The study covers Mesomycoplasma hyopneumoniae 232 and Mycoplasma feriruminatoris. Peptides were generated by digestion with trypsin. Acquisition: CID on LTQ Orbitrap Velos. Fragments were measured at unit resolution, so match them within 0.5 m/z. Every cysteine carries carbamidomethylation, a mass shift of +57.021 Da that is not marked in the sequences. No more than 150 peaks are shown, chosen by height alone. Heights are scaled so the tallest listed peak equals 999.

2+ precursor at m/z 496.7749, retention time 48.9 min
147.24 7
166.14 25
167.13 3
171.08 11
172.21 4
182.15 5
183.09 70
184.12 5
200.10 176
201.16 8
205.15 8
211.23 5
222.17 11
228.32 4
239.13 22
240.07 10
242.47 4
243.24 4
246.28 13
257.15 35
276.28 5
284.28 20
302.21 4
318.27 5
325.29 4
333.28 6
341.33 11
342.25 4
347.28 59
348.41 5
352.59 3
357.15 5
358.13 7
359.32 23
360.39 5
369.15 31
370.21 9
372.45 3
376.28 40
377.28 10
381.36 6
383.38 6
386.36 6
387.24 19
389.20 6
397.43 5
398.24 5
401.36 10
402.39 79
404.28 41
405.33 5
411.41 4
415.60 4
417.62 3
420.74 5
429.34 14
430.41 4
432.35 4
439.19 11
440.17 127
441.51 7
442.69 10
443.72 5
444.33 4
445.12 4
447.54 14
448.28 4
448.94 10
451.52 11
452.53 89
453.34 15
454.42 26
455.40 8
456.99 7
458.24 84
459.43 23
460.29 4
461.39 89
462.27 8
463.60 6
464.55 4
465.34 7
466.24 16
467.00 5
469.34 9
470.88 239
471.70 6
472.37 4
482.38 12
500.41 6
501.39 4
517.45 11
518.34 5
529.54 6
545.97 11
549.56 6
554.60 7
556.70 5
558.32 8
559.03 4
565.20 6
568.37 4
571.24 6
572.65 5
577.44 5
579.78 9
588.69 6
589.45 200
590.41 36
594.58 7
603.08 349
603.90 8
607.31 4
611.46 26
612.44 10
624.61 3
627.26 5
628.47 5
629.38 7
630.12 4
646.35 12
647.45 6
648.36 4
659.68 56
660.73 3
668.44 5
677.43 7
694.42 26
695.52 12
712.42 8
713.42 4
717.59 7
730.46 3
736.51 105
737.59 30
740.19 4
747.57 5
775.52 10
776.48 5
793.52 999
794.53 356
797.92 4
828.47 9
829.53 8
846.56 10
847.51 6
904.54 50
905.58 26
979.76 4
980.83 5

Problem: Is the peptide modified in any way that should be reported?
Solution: No modifications to list.

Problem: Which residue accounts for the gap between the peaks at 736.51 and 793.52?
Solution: The step is 57.01; glycine (G) has residue mass 57.02 and matches it.

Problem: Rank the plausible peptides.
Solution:
1) AQGFIETVK (99%)

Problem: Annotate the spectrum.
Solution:
183.09 b2-NH3+
200.10 b2+
239.13 b3-H2O+
257.15 b3+
347.28 y3+
376.28 a4+
404.28 b4+
405.33 b4+ 13C
452.53 y8-H2O++
458.24 y4-H2O+
459.43 y4-H2O+ 13C
461.39 y8++
589.45 y5+
590.41 y5+ 13C
736.51 y6+
737.59 y6+ 13C
793.52 y7+
794.53 y7+ 13C
904.54 y8-NH3+
905.58 y8-NH3+ 13C

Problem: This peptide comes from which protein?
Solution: D-ribose-binding protein mutant (mhp145, Q601Q6, Mesomycoplasma hyopneumoniae), residues 189 to 197.

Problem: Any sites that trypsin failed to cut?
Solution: Zero.

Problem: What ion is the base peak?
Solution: The ion observed at m/z 793.52 is y7+. It represents the last 7 residues (GFIETVK), charge 1+.